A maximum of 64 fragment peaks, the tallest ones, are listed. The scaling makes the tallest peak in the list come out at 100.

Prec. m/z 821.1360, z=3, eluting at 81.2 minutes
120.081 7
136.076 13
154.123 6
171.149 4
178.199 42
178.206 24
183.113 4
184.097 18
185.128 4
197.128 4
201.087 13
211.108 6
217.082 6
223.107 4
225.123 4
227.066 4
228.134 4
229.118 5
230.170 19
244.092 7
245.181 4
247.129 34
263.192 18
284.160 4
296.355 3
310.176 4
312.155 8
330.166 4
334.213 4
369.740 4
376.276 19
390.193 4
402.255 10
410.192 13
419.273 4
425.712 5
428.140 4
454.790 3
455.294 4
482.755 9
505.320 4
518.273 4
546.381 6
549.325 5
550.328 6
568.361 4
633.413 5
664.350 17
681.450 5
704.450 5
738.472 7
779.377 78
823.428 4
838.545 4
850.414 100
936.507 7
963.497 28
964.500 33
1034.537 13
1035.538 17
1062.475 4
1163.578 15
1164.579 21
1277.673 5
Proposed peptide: [TMT6plex]-APVAIGVAAMSTAQM[Oxidation]LASGLK[TMT6plex]
Conf.: low, 50%
Close rivals: [TMT6plex]-APVAIGVAAM[Oxidation]STAQMLASGLK[TMT6plex] [low, 40%]
From protein: Eukaryotic translation initiation factor 2D (Eif2d, Q61211)
Location: 142-162
Protein's organism: Mus musculus
Neutral mass: 2460.386 Da
Fragment annotation, taking the likeliest candidate: [(230.170, "tag ion"), (376.276, "y1"), (738.472, "b6"), (546.381, "y3"), (633.413, "y4"), (681.450, "b5"), (704.450, "y5"), (245.181, "y2²⁺"), (568.361, "b4")]

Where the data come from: organism=Mus musculus. Conditions of this sample: run type: fraction series; material: liver; genotype: Hlcs floxed; time: 24 h fasted; tmt mix: eGFP-injected control and iCre-injected Hlcs liver knockout; fraction: 22. Digest: trypsin. Mass spectrometer: Orbitrap Fusion Lumos. Fragmentation method: HCD.